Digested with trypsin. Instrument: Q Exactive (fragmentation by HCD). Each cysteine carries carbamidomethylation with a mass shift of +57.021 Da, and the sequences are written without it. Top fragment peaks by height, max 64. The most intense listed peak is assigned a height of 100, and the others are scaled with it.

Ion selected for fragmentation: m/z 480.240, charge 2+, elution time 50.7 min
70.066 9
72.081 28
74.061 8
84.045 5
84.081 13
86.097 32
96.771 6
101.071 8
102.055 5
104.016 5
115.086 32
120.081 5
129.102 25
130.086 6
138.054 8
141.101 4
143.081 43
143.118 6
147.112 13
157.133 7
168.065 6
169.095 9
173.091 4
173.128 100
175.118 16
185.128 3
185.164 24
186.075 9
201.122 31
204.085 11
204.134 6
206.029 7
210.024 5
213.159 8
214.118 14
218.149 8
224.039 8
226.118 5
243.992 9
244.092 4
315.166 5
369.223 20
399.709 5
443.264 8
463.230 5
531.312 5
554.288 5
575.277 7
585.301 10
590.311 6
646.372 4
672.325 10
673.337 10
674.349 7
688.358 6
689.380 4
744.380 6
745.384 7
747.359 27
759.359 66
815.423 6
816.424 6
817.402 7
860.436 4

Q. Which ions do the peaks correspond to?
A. a2 173.128 | y7 759.359 | b2 201.122 | imm V 72.081 | y3 369.223 | y1 175.118 | y5 585.301 | y6 672.325 | imm P 70.066 | a1 74.061 | imm E-H2O 84.045 | imm E 102.055

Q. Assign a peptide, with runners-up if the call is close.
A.
* TVSSSEPPR: high

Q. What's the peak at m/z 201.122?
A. The peak at m/z 201.122 comes from b2, that is, the first 2 residues (TV), charge 1+.

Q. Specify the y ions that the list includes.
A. y1, y3, y5, y6 and y7.

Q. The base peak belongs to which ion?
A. The annotation at m/z 173.128 is a2, which stands for the first 2 residues (TV), charge 1+, minus CO.

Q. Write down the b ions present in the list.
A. b2.